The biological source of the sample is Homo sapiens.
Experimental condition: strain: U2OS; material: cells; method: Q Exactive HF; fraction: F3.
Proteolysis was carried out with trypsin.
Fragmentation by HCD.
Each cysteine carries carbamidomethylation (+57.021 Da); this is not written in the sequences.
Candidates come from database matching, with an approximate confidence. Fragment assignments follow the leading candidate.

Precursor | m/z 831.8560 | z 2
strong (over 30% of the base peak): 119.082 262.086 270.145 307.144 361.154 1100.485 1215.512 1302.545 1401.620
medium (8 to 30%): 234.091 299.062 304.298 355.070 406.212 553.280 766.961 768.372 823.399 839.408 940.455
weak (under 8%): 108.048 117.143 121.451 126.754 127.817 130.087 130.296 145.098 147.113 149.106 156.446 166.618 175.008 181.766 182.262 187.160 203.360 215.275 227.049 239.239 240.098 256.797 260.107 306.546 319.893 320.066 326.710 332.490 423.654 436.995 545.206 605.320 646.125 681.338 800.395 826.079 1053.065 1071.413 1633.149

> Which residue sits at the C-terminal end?
K (lysine).

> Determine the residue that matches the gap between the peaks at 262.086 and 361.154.
Gap of 99.068 observed, consistent with residue mass 99.068 for valine (V).

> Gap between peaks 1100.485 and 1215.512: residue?
The interval measures 115.027 and matches asparagine (N) with deamidation, residue mass 115.027.

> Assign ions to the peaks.
262.09 b2, 1302.55 y11, 307.14 y2, 1401.62 y12, 1100.49 y9, 1215.51 y10, 361.15 b3, 839.41 y7, 553.28 y4, 768.37 y6, 940.46 y8, 406.21 y3, 234.09 a2, 545.21 b5-H2O, 681.34 y5, 130.09 y1-NH3, 147.11 y1, 260.11 internal-CV

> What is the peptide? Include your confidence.
TCVSN(+0.98)CTASQFVCK (confidence 99%)